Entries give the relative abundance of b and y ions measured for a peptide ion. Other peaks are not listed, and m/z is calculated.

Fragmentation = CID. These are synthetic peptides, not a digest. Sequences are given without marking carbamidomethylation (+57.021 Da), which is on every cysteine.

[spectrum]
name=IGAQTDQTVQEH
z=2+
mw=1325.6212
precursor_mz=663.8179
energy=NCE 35
370.208 [0.18] = b4
413.178 [0.36] = y3
471.256 [0.09] = b5
512.246 [0.18] = y4
543.247 [0.18] = y9^2+
578.765 [0.82] = y10^2+
586.283 [0.36] = b6
607.276 [0.36] = y11^2+
613.294 [0.45] = y5
714.342 [0.09] = b7
741.353 [0.27] = y6
856.380 [0.64] = y7
914.458 [0.18] = b9
957.427 [1.00] = y8
1171.559 [0.09] = b11

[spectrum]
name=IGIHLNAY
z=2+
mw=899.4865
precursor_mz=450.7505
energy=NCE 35
171.113 [0.02] = b2
182.081 [0.66] = y1
253.118 [0.23] = y2
360.214 [0.11] = b7^2+
367.161 [0.05] = y3
394.208 [0.05] = y7^2+
421.256 [0.15] = b4
480.245 [0.07] = y4
534.340 [0.11] = b5
617.304 [0.03] = y5
648.383 [0.26] = b6
719.420 [1.00] = b7
730.388 [0.05] = y6
787.410 [0.12] = y7

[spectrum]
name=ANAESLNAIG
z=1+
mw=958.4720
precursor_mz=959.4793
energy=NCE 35
586.283 [0.03] = b6
700.326 [0.05] = b7
703.362 [0.01] = y7
771.363 [0.28] = b8
884.447 [1.00] = b9

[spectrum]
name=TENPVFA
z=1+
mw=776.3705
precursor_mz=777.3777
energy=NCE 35
345.140 [0.04] = b3
433.245 [0.34] = y4
442.193 [0.02] = b4
541.262 [0.37] = b5
547.287 [0.16] = y5
688.330 [1.00] = b6

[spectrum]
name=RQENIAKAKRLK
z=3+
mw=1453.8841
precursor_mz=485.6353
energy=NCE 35
147.113 [0.05] = y1
285.167 [0.05] = b2
308.219 [0.19] = y5^2+
321.172 [0.10] = b5^2+
356.690 [0.10] = b6^2+
372.266 [0.24] = y6^2+
407.785 [0.71] = y7^2+
414.210 [0.24] = b3
416.298 [0.14] = y3
456.257 [0.29] = b8^2+
464.327 [0.14] = y8^2+
521.348 [0.24] = y9^2+
528.253 [0.52] = b4
544.393 [0.43] = y4
585.870 [0.14] = y10^2+
598.355 [0.48] = b10^2+
615.430 [1.00] = y5
641.337 [0.57] = b5
654.897 [0.14] = b11^2+
712.374 [0.71] = b6
743.525 [0.38] = y6
814.562 [0.14] = y7
840.469 [0.10] = b7

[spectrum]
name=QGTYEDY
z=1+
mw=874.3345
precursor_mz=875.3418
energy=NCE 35
287.135 [0.02] = b3
297.108 [0.03] = y2
426.151 [0.07] = y3
450.198 [0.09] = b4
579.241 [0.34] = b5
589.214 [0.21] = y4
690.262 [0.13] = y5
694.268 [1.00] = b6
747.283 [0.04] = y6

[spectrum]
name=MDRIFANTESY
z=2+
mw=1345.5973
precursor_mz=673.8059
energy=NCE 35
269.113 [0.40] = y2
398.156 [0.09] = y3
403.176 [0.08] = b3
424.708 [0.02] = b7^2+
475.232 [0.07] = b8^2+
499.203 [0.13] = y4
516.260 [0.22] = b4
539.753 [0.15] = b9^2+
550.772 [0.02] = y9^2+
583.269 [1.00] = b10^2+
608.286 [0.02] = y10^2+
613.246 [0.13] = y5
663.328 [0.31] = b5
684.284 [0.06] = y6
734.365 [0.29] = b6
831.352 [0.15] = y7
848.408 [0.32] = b7
944.436 [0.02] = y8
949.456 [0.17] = b8
1078.499 [0.64] = b9
1100.537 [0.01] = y9
1165.531 [0.13] = b10

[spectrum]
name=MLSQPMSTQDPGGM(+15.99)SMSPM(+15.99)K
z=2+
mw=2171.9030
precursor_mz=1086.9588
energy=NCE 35
391.201 [0.06] = y3
460.222 [0.05] = b4
478.233 [0.06] = y4
557.275 [0.01] = b5
609.273 [0.01] = y5
688.316 [0.04] = b6
696.305 [0.07] = y6
743.305 [0.01] = y14^2+
775.348 [0.05] = b7
843.341 [0.02] = y7
857.351 [0.78] = y16^2+
876.395 [0.05] = b8
900.362 [0.02] = y8
921.380 [0.09] = y17^2+
957.384 [0.04] = y9
964.896 [0.18] = y18^2+
1004.454 [0.08] = b9
1021.439 [0.02] = y19^2+
1054.437 [1.00] = y10
1119.481 [0.36] = b10
1169.464 [0.18] = y11
1297.522 [0.06] = y12
1398.570 [0.09] = y13
1477.612 [0.03] = b14
1485.602 [0.13] = y14
1616.642 [0.02] = y15
1695.685 [0.05] = b16
1713.695 [0.28] = y16
1782.717 [0.06] = b17

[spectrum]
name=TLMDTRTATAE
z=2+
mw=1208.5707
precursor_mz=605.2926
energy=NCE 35
215.139 [0.12] = b2
219.098 [0.09] = y2
320.145 [0.08] = y3
346.180 [0.04] = b3
359.681 [0.02] = b6^2+
375.193 [0.01] = y7^2+
391.182 [0.03] = y4
410.205 [0.01] = b7^2+
445.724 [0.03] = b8^2+
461.206 [0.06] = b4
492.230 [0.08] = y5
496.247 [0.10] = b9^2+
498.227 [0.29] = y9^2+
531.766 [1.00] = b10^2+
554.769 [0.08] = y10^2+
562.254 [0.10] = b5
648.331 [0.06] = y6
718.355 [0.10] = b6
749.379 [0.14] = y7
819.403 [0.07] = b7
864.406 [0.21] = y8
890.440 [0.24] = b8
991.488 [0.26] = b9
995.446 [0.57] = y9
1062.525 [0.16] = b10

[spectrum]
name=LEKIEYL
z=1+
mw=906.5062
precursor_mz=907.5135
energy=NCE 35
371.229 [0.12] = b3
484.313 [0.32] = b4
537.292 [0.01] = y4
613.356 [0.44] = b5
665.387 [0.19] = y5
776.419 [1.00] = b6
794.429 [0.04] = y6

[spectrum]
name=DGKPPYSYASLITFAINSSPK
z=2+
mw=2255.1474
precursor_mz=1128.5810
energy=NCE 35
532.273 [0.02] = y5
639.359 [0.01] = y12^2+
645.357 [0.02] = y6
658.320 [0.01] = b6
716.394 [0.03] = y7
745.352 [0.02] = b7
756.409 [0.01] = y14^2+
799.925 [0.02] = y15^2+
863.462 [0.03] = y8
881.457 [0.02] = y16^2+
908.415 [0.03] = b8
919.970 [0.03] = b17^2+
963.486 [0.05] = b18^2+
964.510 [0.10] = y9
978.509 [1.00] = y18^2+
1007.002 [0.03] = b19^2+
1042.557 [0.06] = y19^2+
1055.528 [0.04] = b20^2+
1066.484 [0.04] = b10
1071.068 [0.23] = y20^2+
1077.594 [0.07] = y10
1179.568 [0.02] = b11
1190.678 [0.02] = y11
1277.710 [0.05] = y12
1292.652 [0.04] = b12
1348.747 [0.04] = y13
1393.700 [0.02] = b13
1511.810 [0.04] = y14
1540.768 [0.01] = b14
1598.842 [0.03] = y15
1611.805 [0.02] = b15
1724.889 [0.01] = b16
1858.958 [0.03] = y17
1956.011 [0.06] = y18

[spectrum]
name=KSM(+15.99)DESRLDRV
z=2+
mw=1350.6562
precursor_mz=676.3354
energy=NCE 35
274.187 [0.50] = y2
437.741 [0.17] = y7^2+
478.197 [0.33] = b4
612.288 [0.50] = y10^2+
617.796 [1.00] = b10^2+
658.399 [0.83] = y5
745.432 [0.17] = y6
874.474 [0.50] = y7
1078.483 [0.50] = b9

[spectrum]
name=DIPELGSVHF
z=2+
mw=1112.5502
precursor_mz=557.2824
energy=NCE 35
229.118 [0.03] = b2
443.227 [1.00] = y8^2+
474.743 [0.01] = b9^2+
489.246 [0.02] = y4
546.267 [0.05] = y5
568.298 [0.02] = b5
625.319 [0.02] = b6
659.351 [0.02] = y6
885.446 [0.16] = y8
948.479 [0.02] = b9

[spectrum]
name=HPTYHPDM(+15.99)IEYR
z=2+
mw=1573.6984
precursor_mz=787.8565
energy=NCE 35
235.119 [0.27] = b2
338.182 [0.20] = y2
367.174 [0.20] = b6^2+
499.230 [0.13] = b4
538.745 [0.13] = y8^2+
636.289 [0.13] = b5
670.801 [0.67] = y10^2+
700.801 [0.13] = b11^2+
719.327 [1.00] = y11^2+
727.344 [0.27] = y5
733.342 [0.20] = b6
848.369 [0.13] = b7
939.424 [0.40] = y7
1076.483 [0.27] = y8
1237.531 [0.13] = b10
1239.546 [0.33] = y9
1340.594 [0.80] = y10